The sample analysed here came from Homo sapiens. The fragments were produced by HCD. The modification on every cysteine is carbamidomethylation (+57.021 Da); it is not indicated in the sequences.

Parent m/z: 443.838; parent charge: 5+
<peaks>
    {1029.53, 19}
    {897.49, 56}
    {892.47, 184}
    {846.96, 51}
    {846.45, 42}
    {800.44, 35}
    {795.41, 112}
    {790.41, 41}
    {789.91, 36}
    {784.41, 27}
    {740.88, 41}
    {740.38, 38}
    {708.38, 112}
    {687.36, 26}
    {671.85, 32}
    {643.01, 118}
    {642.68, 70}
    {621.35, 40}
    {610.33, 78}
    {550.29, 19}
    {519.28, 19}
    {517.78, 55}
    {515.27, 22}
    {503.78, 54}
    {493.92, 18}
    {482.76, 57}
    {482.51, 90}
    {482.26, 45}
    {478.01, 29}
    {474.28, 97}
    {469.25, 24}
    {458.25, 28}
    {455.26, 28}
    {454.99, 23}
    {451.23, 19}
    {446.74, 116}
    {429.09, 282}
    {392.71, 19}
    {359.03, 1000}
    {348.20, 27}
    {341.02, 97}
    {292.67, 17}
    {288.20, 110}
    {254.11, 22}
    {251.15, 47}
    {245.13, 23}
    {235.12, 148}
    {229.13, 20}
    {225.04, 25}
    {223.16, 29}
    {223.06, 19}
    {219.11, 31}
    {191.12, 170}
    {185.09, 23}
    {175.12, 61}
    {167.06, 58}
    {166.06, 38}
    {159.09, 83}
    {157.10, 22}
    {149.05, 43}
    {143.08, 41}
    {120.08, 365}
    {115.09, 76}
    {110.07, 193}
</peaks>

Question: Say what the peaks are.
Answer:
* 110.07 = imm H
* 115.09 = a(2)
* 120.08 = imm F
* 143.08 = b(2)
* 159.09 = imm W
* 175.12 = y(1)
* 229.13 = y(3)-17(2+)
* 288.20 = y(2)
* 348.20 = int. PHL
* 446.74 = y(7)(2+)
* 451.23 = int. HAEL
* 474.28 = y(3)
* 493.92 = y(12)(3+)
* 515.27 = y(8)(2+)
* 610.33 = y(15)(3+)
* 621.35 = y(4)
* 642.68 = y(16)(3+)
* 643.01 = y(16)(3+) isotope
* 671.85 = y(11)(2+)
* 708.38 = y(5)
* 740.38 = y(12)(2+)
* 740.88 = y(12)(2+) isotope
* 789.91 = y(13)(2+)
* 790.41 = y(13)(2+) isotope
* 795.41 = y(6)
* 846.45 = y(14)(2+)
* 846.96 = y(14)(2+) isotope
* 892.47 = y(7)
* 1029.53 = y(8)

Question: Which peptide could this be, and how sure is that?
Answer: AAFPHLVHAELHPSSFWLR, confident, 99%